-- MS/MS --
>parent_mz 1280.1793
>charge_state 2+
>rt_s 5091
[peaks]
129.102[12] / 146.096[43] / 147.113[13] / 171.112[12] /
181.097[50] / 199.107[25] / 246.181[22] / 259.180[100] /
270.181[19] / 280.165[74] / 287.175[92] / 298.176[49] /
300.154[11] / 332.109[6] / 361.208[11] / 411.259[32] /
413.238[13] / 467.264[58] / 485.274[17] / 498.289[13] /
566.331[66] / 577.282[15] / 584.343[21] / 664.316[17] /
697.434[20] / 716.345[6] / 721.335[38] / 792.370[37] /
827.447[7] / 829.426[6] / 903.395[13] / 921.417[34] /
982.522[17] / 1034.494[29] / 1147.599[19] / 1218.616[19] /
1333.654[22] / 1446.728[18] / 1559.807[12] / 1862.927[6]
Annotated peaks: 259.180 is a2, 287.175 is b2, 280.165 is internal PTV-H2O, 566.331 is b5-H2O, 467.264 is b4-H2O, 181.097 is internal PT-H2O, 298.176 is internal PTV, 721.335 is y7, 792.370 is y8, 921.417 is y9, 411.259 is internal PTVL, 1034.494 is y10, 199.107 is internal PT, 1333.654 is y13, 246.181 is y2, 584.343 is b5, 697.434 is b6, 1218.616 is y12, 1446.728 is y14, 485.274 is b4, 982.522 is b9-H2O, 664.316 is y6, 577.282 is y5, 413.238 is internal ILDA, 147.113 is y1, 498.289 is internal PTVLS, 903.395 is y9-H2O, 171.112 is internal PT-CO, 129.102 is y1-H2O, 1559.807 is y15, 300.154 is internal LDA, 361.208 is y3, 332.109 is internal TDD, 1862.927 is y18
Leading candidate: [+26.0157]-LFPTVLSSEILDALIEAGSTDDVK
Confidence in the match: 0.90
Modified residues: an acetaldehyde adduct on the N-terminus | Monoisotopic mass: 2558.3367 Da | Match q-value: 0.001 | Source protein: Transcription elongation factor GreA (greA, Q73J81) | Organism: Treponema denticola | Residues the ladder does not order: L1-F2, P3-T4, S7-E9, A13-L14, T20-D21

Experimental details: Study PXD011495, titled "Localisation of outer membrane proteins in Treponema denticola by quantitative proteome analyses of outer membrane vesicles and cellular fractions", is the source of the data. Taxon: Treponema denticola ATCC 35405. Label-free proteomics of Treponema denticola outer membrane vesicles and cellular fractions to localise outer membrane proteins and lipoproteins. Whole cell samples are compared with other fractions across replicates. Sample conditions: strain: ATCC 35405. The peptides result from digestion with trypsin. Instrument: Q Exactive; fragmentation: HCD.